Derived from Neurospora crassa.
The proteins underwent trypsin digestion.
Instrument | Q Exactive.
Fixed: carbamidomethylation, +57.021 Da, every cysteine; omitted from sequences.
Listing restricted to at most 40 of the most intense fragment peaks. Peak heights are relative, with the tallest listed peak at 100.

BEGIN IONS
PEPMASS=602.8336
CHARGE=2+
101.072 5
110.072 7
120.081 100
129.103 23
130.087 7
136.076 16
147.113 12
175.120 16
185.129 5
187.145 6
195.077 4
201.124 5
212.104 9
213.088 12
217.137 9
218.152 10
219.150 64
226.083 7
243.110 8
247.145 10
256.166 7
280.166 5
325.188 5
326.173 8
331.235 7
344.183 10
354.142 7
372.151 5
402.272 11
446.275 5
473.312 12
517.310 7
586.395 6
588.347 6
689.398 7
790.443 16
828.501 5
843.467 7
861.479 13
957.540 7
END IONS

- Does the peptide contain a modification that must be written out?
  Yes (acetylation on the N-terminus).

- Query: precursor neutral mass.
  (m/z − 1.00728) × 2 = 1203.653 Da.

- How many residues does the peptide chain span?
  12 residues in total.

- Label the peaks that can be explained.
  {"175.120": "y1 +R", "446.275": "y4 +GTL", "517.310": "y5 +A", "588.347": "y6 +A", "689.398": "y7 +T", "790.443": "y8 +T", "861.479": "y9 +A", "344.183": "b3 +(ac)-STL", "843.467": "y9-H2O", "957.540": "y10-NH3", "213.088": "b2-H2O", "326.173": "b3-H2O"}

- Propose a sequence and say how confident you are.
  (ac)-STLATTAAGTLR (prob. 99%)

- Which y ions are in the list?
  y1, y4, y5, y6, y7, y8 and y9.

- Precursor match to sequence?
  theoretical_mz=602.8302; error=+5.6 ppm.

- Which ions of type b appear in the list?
  b3.

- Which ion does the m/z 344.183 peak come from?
  m/z 344.183 = b3; the first 3 residues (STL), charge 1+.